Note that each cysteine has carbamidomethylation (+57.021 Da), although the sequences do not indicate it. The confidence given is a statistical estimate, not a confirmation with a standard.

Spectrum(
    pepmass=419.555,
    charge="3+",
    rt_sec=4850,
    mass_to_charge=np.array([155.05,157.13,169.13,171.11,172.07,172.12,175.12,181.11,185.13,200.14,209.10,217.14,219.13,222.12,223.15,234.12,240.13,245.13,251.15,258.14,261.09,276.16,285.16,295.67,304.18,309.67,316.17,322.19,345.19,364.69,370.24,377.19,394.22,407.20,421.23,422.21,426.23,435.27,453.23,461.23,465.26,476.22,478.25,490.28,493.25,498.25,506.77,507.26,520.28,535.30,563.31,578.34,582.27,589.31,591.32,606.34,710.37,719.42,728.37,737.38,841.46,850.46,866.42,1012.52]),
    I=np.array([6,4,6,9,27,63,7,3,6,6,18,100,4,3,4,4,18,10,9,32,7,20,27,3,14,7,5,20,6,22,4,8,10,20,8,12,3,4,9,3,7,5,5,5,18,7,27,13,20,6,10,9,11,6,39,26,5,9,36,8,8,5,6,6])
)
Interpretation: MLGNLHALMEK [almost certain, 99%]
Elemental formula: C54H93N15O15S2 | Theoretical neutral mass: 1255.6417 Da | Share of listed intensity explained: 65% | Bonds covered: 9 of 10 | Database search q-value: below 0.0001 | Protein: Taurine--pyruvate aminotransferase (tpa, Q5LVM7) | Residues: 365-375 | Residues whose order the peaks leave open: E10-K11
Peak annotations:
| m/z | ion |
|---|---|
| 157.13 | internal AL-CO |
| 171.11 | internal LG |
| 172.07 | internal GN |
| 181.11 | internal HA-CO |
| 185.13 | internal AL |
| 209.10 | internal HA |
| 217.14 | a2 |
| 223.15 | internal LH-CO |
| 245.13 | b2 |
| 251.15 | internal LH |
| 258.14 | y2-H2O |
| 261.09 | internal ME |
| 276.16 | y2 |
| 285.16 | internal LGN |
| 316.17 | internal ALM |
| 322.19 | internal LHA |
| 364.69 | y6 2+ |
| 407.20 | y3 |
| 421.23 | y7 2+ |
| 422.21 | internal GNLH |
| 435.27 | internal LHAL |
| 453.23 | internal HALM |
| 478.25 | y8 2+ |
| 498.25 | y9-NH3 2+ |
| 506.77 | y9 2+ |
| 520.28 | y4 |
| 563.31 | y10 2+ |
| 591.32 | y5 |
| 710.37 | y6-H2O |
| 728.37 | y6 |
| 737.38 | b7 |
| 841.46 | y7 |
| 850.46 | b8 |
| 1012.52 | y9 |

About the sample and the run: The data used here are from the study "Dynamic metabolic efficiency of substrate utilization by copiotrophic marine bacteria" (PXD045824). The study's record names Alteromonas macleodii and Ruegeria pomeroyi DSS-3. Digested with trypsin. The data come from Orbitrap Fusion.